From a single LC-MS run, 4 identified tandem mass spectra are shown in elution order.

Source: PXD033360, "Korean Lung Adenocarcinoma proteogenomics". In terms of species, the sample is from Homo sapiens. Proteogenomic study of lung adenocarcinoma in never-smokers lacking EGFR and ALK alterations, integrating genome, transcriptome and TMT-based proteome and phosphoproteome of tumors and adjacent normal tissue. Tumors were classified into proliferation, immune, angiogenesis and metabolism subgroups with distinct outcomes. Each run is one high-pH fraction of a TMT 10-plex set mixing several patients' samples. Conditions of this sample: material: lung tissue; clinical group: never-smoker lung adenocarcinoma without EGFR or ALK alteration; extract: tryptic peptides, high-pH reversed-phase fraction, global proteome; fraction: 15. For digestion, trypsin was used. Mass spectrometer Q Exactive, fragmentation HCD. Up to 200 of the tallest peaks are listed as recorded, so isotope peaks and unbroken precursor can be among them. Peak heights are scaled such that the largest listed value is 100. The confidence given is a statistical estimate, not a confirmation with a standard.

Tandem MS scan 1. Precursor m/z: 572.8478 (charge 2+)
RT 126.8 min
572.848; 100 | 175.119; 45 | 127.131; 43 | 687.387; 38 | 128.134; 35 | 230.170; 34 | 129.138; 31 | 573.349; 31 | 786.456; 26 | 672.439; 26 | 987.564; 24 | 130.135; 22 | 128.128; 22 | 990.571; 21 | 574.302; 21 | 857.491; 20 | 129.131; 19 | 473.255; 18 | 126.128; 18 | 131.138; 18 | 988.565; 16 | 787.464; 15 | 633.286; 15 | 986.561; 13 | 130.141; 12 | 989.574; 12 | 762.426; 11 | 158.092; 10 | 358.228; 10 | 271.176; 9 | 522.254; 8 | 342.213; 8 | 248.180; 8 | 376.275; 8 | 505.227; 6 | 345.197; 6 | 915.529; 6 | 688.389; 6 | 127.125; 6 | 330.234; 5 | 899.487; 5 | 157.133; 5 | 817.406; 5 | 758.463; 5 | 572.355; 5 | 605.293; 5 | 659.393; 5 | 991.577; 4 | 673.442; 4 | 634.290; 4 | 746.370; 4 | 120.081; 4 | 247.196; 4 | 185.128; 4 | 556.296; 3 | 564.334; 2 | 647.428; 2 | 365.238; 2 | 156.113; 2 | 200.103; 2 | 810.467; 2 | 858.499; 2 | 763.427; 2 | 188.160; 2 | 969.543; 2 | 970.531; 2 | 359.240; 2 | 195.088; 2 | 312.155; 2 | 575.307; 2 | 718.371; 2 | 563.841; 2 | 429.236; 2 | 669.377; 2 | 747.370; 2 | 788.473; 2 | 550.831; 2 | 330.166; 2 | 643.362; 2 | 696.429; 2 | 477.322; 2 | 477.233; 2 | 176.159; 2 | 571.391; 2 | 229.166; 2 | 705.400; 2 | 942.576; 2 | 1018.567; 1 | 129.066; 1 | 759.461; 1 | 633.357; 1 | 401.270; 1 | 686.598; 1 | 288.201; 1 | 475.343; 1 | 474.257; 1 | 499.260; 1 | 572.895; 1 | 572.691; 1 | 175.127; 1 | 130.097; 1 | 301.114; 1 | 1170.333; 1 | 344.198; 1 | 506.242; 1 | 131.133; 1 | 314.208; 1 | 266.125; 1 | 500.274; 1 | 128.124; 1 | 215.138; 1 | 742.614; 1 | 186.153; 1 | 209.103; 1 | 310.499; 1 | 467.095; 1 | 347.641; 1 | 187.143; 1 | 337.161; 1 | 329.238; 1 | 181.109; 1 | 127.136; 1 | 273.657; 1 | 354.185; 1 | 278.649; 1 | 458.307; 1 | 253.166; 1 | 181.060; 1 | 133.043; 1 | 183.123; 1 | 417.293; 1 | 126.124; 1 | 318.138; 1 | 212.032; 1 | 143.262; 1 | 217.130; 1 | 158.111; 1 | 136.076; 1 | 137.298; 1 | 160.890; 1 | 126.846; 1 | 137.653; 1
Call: [TMT6plex]-QDTLVALR
Conf.: 0.95
Lower-ranked matches: none close
Labelled peaks: 572.848: precursor^2; 175.119: y1; 127.131: reporter; 687.387: b4; 128.134: reporter; 230.170: tag ion; 129.138: reporter; 573.349: precursor^2 M+1; 786.456: b5; 672.439: y6; 130.135: reporter; 128.128: reporter; 857.491: b6; 129.131: reporter; 473.255: b2; 126.128: reporter; 131.138: reporter; 787.464: b5 M+1; 130.141: reporter; 158.092: y1-NH3; 358.228: b1; 271.176: y2-NH3; 342.213: y3-NH3; 688.389: b4 M+1; 127.125: reporter; 330.234: a1; 157.133: internal-AL-CO; 758.463: a5; 659.393: a4; 673.442: y6 M+1; 185.128: internal-AL; 556.296: b3-H2O; 564.334: precursor-NH3^2; 858.499: b6 M+1; 359.240: y3; 312.155: internal-DTL-H2O; 563.841: precursor-H2O^2; 429.236: internal-DTLV; 669.377: b4-H2O; 788.473: b5 M+2; 330.166: internal-DTL; 759.461: a5 M+1; 288.201: y2; 474.257: b2 M+1; 131.133: reporter; 314.208: internal-TLV; 128.124: reporter; 215.138: internal-TL; 187.143: internal-TL-CO; 127.136: reporter; 458.307: y4; 126.124: reporter

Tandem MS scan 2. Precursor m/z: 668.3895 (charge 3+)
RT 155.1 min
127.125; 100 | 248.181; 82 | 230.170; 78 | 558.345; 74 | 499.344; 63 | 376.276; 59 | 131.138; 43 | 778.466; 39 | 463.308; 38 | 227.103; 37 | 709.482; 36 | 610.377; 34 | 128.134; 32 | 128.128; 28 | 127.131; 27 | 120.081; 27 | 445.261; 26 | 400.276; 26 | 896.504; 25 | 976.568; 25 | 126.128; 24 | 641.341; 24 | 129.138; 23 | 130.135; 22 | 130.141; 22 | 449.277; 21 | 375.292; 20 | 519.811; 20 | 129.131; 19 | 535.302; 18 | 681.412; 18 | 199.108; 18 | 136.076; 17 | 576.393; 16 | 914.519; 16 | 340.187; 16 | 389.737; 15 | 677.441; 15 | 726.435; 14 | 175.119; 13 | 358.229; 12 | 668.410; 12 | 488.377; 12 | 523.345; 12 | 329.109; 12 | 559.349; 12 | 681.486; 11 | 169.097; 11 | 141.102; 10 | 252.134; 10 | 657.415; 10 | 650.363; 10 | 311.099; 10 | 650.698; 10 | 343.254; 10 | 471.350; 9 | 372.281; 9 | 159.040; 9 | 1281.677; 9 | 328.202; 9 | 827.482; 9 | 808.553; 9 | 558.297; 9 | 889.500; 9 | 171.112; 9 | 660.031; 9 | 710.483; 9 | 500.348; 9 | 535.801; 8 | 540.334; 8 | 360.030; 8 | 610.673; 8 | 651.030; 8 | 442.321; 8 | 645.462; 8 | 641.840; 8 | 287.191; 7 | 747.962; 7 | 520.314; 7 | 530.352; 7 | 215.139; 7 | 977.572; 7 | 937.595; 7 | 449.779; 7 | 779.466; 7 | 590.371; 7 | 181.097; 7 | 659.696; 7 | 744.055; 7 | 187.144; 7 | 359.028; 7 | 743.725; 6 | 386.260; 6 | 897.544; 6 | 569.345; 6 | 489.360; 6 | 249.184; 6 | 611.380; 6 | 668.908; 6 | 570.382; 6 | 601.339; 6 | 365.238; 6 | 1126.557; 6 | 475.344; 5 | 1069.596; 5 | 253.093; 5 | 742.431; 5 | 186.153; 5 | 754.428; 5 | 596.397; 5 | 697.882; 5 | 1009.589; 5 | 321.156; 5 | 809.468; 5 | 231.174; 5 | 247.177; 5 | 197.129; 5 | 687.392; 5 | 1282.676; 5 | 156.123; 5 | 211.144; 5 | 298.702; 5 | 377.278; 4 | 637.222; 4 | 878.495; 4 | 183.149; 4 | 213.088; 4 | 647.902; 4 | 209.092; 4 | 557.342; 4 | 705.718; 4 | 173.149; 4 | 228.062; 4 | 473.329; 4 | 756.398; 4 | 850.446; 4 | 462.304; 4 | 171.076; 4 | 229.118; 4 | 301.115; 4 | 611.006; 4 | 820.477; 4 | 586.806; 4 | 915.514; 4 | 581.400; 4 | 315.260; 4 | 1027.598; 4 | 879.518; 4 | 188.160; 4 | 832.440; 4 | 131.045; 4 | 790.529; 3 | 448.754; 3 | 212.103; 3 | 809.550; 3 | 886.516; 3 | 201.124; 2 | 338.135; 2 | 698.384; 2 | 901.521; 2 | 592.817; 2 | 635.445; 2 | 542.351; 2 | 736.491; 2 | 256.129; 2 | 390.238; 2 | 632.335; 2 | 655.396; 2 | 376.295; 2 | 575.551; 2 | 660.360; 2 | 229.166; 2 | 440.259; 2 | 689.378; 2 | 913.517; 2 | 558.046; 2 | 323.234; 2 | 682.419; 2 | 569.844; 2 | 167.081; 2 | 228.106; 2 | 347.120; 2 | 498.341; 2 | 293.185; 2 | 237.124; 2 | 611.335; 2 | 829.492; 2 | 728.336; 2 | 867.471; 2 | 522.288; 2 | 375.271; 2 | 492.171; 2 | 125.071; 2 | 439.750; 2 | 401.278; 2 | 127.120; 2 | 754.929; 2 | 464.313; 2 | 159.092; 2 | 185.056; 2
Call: [TMT6plex]-QSLPATSIPTPASFK[TMT6plex]
Conf.: 0.99
Lower-ranked matches: none close
Labelled peaks: 127.125: reporter; 230.170: tag ion; 558.345: b3; 376.276: y1; 131.138: reporter; 778.466: y5; 610.377: y3; 128.134: reporter; 128.128: reporter; 127.131: reporter; 120.081: immonium F; 445.261: b2; 896.504: b7-H2O; 976.568: y7; 126.128: reporter; 129.138: reporter; 130.135: reporter; 130.141: reporter; 129.131: reporter; 681.412: y4; 914.519: b7; 389.737: y5^2; 726.435: b5; 358.229: b1; 523.345: y2; 559.349: b3 M+1; 827.482: b6; 540.334: b3-H2O; 530.352: a3; 977.572: y7 M+1; 779.466: y5 M+1; 1009.589: b8-H2O; 809.468: b6-H2O; 231.174: tag ion M+1; 377.278: y1 M+1; 915.514: b7 M+1; 1027.598: b8; 879.518: y6; 886.516: a7; 256.129: internal-PAS; 390.238: y5^2 M+1; 655.396: b4; 440.259: y6^2; 682.419: y4 M+1; 127.120: reporter

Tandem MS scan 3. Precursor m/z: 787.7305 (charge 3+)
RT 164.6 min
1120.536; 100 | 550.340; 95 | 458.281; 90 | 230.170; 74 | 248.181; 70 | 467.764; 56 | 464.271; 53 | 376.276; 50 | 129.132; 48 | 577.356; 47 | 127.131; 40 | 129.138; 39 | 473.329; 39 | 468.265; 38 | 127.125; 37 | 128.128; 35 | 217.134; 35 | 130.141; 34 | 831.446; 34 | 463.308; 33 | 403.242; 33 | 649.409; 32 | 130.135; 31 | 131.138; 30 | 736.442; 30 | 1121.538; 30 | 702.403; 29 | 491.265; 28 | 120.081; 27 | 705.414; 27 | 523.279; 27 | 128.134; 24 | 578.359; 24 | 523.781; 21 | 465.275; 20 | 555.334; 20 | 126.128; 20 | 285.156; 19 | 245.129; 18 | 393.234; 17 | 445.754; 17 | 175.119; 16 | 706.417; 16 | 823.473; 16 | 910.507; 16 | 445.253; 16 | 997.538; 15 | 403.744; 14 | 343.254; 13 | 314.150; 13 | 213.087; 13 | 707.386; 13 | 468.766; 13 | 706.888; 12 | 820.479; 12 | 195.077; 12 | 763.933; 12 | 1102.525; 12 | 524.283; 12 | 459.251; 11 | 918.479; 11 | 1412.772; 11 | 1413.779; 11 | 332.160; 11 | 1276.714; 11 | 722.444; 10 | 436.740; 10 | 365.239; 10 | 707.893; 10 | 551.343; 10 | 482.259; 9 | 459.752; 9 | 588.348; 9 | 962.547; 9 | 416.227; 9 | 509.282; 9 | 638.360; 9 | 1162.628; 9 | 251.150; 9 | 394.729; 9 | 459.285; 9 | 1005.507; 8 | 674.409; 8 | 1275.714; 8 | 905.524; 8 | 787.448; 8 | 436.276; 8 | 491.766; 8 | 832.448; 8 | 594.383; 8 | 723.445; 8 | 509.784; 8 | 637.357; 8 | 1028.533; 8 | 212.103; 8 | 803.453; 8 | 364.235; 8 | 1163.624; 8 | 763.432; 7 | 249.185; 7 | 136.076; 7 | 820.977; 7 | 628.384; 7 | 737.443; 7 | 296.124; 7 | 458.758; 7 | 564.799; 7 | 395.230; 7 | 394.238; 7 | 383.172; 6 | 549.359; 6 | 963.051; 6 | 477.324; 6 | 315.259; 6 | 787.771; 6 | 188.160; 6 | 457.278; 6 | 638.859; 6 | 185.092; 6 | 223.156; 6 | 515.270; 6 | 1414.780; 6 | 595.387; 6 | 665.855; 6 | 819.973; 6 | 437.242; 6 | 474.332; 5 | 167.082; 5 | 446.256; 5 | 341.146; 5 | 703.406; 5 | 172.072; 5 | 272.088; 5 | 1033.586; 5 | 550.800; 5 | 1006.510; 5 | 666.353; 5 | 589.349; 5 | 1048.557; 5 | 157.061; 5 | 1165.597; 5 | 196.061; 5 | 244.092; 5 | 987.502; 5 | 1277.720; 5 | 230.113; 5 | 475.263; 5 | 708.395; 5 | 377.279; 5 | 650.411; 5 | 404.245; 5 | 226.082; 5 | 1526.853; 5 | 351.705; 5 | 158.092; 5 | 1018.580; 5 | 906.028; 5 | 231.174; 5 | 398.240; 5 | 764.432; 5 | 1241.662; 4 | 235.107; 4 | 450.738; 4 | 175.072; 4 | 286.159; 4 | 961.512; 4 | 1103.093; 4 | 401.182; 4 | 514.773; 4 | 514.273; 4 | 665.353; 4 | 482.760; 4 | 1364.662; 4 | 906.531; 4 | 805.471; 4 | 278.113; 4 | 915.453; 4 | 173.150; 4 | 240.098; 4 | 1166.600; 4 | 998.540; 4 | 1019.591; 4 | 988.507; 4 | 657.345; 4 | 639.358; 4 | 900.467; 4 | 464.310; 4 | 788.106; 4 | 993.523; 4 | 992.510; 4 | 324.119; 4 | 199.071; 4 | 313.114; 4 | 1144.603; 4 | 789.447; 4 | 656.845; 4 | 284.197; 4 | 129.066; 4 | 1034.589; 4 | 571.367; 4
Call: [TMT6plex]-LDPFESSDPFSSSSVSSK[TMT6plex]
Conf.: 0.99
Lower-ranked matches: none close
Labelled peaks: 1120.536: b8; 550.340: y3; 458.281: b2; 230.170: tag ion; 376.276: y1; 129.132: reporter; 127.131: reporter; 129.138: reporter; 127.125: reporter; 128.128: reporter; 130.141: reporter; 831.446: b5; 463.308: y2; 649.409: y4; 130.135: reporter; 131.138: reporter; 736.442: y5; 1121.538: b8 M+1; 702.403: b4; 120.081: immonium F; 128.134: reporter; 555.334: b3; 126.128: reporter; 823.473: y6; 910.507: y7; 997.538: y8; 343.254: b1; 314.150: internal-PFS-H2O; 1102.525: b8-H2O; 918.479: b6; 332.160: internal-PFS; 551.343: y3 M+1; 459.285: b2 M+1; 1005.507: b7; 674.409: a4; 832.448: b5 M+1; 803.453: a5; 737.443: y5 M+1; 315.259: a1; 223.156: y2-H2O^2; 703.406: b4 M+1; 1006.510: b7 M+1; 987.502: b7-H2O; 377.279: y1 M+1; 650.411: y4 M+1; 231.174: tag ion M+1; 1241.662: y10; 1364.662: b10; 998.540: y8 M+1; 988.507: b7-H2O M+1; 900.467: b6-H2O; 464.310: y2 M+1; 1144.603: y9

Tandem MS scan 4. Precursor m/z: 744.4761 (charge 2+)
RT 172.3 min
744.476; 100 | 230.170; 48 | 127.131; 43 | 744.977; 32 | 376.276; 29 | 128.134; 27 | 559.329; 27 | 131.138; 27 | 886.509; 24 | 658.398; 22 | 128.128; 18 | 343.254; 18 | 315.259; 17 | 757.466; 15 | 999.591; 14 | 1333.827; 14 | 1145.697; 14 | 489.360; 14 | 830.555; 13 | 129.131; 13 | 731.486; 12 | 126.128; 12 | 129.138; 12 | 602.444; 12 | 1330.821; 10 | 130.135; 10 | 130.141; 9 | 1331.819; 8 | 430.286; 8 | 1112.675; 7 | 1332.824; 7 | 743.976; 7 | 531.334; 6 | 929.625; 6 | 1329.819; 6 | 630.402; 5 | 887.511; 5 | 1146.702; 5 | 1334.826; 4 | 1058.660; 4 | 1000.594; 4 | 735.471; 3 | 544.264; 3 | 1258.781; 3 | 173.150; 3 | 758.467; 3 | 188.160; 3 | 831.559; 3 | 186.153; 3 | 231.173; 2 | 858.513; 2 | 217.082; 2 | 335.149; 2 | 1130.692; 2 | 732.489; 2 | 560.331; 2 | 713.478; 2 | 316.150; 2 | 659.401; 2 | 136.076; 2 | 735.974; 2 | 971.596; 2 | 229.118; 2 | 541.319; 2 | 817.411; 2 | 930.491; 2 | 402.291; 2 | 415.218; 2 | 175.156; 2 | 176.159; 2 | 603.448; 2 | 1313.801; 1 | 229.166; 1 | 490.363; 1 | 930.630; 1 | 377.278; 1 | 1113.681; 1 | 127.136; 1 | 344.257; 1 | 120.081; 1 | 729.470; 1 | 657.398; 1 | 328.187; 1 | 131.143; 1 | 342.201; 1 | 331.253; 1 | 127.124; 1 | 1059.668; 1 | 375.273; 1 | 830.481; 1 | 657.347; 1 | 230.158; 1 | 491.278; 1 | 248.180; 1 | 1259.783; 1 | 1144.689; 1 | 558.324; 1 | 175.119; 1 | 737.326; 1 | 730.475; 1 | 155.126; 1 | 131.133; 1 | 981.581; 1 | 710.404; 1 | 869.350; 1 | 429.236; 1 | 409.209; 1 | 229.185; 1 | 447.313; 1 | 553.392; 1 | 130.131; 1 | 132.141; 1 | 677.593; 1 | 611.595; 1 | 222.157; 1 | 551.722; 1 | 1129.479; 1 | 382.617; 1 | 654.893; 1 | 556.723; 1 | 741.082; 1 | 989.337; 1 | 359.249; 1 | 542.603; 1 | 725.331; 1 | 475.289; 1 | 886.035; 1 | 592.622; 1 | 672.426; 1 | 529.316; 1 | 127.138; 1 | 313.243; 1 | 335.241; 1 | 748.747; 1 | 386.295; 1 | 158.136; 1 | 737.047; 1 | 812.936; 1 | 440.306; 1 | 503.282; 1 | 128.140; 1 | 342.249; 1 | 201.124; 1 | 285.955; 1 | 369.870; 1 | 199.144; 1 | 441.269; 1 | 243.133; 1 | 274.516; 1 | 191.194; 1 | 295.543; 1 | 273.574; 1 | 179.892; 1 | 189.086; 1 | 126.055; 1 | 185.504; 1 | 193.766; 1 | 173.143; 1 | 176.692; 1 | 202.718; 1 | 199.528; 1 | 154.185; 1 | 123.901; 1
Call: [TMT6plex]-ISEVVELLK[TMT6plex]
Conf.: 0.99
Lower-ranked matches: none close
Labelled peaks: 744.476: precursor^2; 230.170: tag ion; 127.131: reporter; 744.977: precursor^2 M+1; 376.276: y1; 128.134: reporter; 559.329: b3; 131.138: reporter; 886.509: b6; 658.398: b4; 128.128: reporter; 343.254: b1; 315.259: a1; 757.466: b5; 999.591: b7; 1145.697: y8; 489.360: y2; 830.555: y5; 129.131: reporter; 731.486: y4; 126.128: reporter; 129.138: reporter; 602.444: y3; 130.135: reporter; 130.141: reporter; 430.286: b2; 1112.675: b8; 531.334: a3; 929.625: y6; 630.402: a4; 887.511: b6 M+1; 1146.702: y8 M+1; 1058.660: y7; 1000.594: b7 M+1; 735.471: precursor-H2O^2; 758.467: b5 M+1; 831.559: y5 M+1; 231.173: tag ion M+1; 858.513: a6; 217.082: internal-SE; 732.489: y4 M+1; 560.331: b3 M+1; 713.478: y4-H2O; 316.150: internal-SEV; 659.401: b4 M+1; 735.974: precursor-H2O^2 M+1; 971.596: a7; 229.118: internal-EV; 541.319: b3-H2O; 402.291: a2; 415.218: internal-SEVV; 603.448: y3 M+1; 490.363: y2 M+1; 930.630: y6 M+1; 377.278: y1 M+1; 1113.681: b8 M+1; 127.136: reporter; 344.257: b1 M+1; 729.470: a5; 328.187: internal-EVV; 131.143: reporter; 342.201: internal-VEL; 127.124: reporter; 1059.668: y7 M+1; 730.475: a5 M+1; 131.133: reporter; 981.581: b7-H2O; 130.131: reporter; 132.141: reporter M+1; 359.249: y1-NH3; 127.138: reporter; 128.140: reporter; 201.124: internal-EV-CO; 199.144: internal-VV; 441.269: internal-VVEL; 243.133: internal-EL; 189.086: internal-SE-CO